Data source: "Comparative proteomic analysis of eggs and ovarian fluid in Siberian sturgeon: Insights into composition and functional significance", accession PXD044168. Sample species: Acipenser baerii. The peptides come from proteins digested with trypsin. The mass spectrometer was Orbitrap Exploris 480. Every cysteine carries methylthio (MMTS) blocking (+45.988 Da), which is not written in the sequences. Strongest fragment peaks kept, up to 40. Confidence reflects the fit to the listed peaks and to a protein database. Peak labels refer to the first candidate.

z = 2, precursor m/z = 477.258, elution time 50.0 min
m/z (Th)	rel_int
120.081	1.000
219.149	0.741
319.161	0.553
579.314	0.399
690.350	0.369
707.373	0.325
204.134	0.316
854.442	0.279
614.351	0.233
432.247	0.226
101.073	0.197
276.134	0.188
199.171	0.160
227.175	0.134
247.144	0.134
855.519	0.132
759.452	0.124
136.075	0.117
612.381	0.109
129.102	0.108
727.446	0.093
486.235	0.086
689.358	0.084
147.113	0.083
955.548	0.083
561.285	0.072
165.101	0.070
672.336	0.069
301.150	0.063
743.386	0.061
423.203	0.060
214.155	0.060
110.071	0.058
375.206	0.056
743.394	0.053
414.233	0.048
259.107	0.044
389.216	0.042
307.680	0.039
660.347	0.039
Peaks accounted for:
120.081 immonium F
219.149 a2
319.161 y3
579.314 y5
690.350 y6-NH3
707.373 y6
204.134 y2
854.442 y7
432.247 y4
276.134 int. FQ
247.144 b2
129.102 y1-H2O
147.113 y1
301.150 y3-H2O
423.203 int. FQF
375.206 b3
414.233 y4-H2O
389.216 int. QFL
Putative peptide: VFQFLN[Deamidated]GK
Assignment confidence: 99%
Modified residues: deamidation on N6; Matched intensity: 70%; Bonds covered: 7 of 7; Precursor neutral mass: 952.501 Da; Order taken from the database: none